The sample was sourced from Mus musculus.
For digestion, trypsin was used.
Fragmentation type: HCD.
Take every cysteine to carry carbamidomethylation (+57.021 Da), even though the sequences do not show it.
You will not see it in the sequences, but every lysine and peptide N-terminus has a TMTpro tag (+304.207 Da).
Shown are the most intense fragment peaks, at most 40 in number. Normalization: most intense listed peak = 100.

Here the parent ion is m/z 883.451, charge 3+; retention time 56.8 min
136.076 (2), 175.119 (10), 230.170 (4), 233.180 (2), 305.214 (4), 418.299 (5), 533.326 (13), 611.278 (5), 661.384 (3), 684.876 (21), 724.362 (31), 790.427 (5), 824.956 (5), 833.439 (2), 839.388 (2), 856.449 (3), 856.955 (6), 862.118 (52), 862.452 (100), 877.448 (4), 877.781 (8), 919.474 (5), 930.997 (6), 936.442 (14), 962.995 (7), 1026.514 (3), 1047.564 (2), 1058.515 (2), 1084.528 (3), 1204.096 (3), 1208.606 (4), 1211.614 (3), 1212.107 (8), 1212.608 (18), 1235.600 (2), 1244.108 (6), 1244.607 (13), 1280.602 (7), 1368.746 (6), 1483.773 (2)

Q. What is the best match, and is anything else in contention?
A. LDQEEM[+15.9949]VDKPDIGSYER
Posterior probability: 99%
Other contenders: none

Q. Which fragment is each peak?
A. imm Y 136.08, y1 175.12, intact tag 305.21, b1 418.30, b2 533.33, y5 611.28, b3 661.38, y9++ 684.88, y6 724.36, b4 790.43, y7 839.39, b9++ 856.96, precursor-CH4SO+++ 862.12, precursor-CH4SO+++ M+1 862.45, precursor-H2O+++ 877.45, precursor-NH3+++ 877.78, b5 919.47, y8 936.44, b11++ 963.00, y15-CH4SO++ 1026.51, y15++ 1058.52, b8 1280.60, y9 1368.75, y10 1483.77

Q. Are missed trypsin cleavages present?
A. Zero missed sites.

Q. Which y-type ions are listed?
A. y1, y5, y6, y7, y8, y9, y10 and y15.

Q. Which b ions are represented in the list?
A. b1, b2, b3, b4, b5, b8, b9 and b11.

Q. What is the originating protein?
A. DmX-like protein 2 (Dmxl2, Q8BPN8), residues 2105 to 2121.